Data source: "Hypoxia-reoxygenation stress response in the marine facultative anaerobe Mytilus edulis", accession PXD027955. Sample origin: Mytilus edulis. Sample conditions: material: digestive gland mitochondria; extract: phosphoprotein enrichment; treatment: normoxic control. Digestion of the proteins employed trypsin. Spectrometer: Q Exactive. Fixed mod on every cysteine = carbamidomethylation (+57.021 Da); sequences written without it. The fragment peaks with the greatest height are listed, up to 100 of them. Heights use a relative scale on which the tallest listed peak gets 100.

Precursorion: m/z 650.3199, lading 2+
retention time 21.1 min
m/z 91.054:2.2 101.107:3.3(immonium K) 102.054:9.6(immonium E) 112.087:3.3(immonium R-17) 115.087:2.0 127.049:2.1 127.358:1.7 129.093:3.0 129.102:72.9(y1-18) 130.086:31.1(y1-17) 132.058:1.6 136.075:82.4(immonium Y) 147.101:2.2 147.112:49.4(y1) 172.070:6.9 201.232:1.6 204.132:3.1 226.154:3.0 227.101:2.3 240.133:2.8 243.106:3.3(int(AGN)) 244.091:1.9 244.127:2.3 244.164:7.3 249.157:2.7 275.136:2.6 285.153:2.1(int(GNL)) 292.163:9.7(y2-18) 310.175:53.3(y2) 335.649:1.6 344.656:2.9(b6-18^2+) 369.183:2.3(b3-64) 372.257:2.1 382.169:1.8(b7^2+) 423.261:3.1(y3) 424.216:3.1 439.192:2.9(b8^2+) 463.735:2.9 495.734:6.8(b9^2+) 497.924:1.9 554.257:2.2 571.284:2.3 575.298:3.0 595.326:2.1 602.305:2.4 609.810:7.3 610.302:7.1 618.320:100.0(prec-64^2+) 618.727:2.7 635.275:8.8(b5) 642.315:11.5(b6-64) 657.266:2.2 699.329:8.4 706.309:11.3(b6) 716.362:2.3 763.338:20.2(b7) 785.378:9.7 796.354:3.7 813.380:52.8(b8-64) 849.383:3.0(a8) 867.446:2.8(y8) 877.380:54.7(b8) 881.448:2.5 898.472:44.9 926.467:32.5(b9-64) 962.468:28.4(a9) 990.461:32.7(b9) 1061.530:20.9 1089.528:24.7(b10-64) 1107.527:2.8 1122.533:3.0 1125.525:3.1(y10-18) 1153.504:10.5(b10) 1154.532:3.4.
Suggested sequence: RM[Oxidation]ETTAGNLYK
Conf.: 99%
Formula: C54H90N16O19S
Precursor mass error: -2.8 ppm
Backbone bonds with an ion: 7 of 10
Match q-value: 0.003
Organism: Mytilus edulis
Neutral mass: 1298.625 Da
Order not shown by the fragments: R1-E3